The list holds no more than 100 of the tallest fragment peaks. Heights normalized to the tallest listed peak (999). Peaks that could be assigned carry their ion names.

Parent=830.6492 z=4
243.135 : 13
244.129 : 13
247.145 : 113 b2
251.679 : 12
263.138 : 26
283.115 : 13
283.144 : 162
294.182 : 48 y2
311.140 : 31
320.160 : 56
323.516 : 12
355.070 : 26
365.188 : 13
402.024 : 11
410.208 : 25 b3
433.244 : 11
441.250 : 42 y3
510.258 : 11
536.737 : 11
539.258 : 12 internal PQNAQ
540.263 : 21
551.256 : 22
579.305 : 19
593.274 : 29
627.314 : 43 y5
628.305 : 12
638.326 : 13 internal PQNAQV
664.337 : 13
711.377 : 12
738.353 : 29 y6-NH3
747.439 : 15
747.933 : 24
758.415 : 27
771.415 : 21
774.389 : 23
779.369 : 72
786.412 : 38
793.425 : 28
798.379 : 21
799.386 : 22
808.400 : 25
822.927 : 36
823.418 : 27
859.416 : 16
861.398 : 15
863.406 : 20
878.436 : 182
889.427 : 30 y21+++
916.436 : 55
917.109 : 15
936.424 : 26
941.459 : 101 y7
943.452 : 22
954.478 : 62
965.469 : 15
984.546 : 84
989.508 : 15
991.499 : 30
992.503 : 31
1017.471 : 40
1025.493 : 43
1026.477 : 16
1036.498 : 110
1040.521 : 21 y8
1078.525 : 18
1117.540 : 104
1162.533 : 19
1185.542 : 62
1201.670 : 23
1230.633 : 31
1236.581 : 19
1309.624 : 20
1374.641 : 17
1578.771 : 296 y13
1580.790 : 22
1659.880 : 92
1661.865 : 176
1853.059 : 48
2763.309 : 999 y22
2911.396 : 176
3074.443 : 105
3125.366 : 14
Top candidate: FVYFPDENH[+57.0215]WVLHPQNAQVWQGEFFK
How sure: very weak, 10%
Also possible: FVYFPDE[+57.0215]NHWVLHPQNAQVWQGEFFK [very weak, 10%]; FVYFPDENHWVLH[+57.0215]PQNAQVWQGEFFK [very weak, 10%]; FVYFPD[+57.0215]ENHWVLHPQNAQVWQGEFFK [very weak, 5%]

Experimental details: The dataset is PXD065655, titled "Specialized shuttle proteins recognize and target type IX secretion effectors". This sample is of Flavobacterium johnsoniae origin. Sample details: strain: CJ1827 (streptomycin-resistant derivative of ATCC 17061); material: cell lysate; medium: Casitone Yeast Extract (CYE); extract: anti-GFP co-immunoprecipitation after DSSO cross-linking. Digestion protease: trypsin. Instrument: Q Exactive Plus. The software merged each recognised isotope cluster into one peak at charge 1.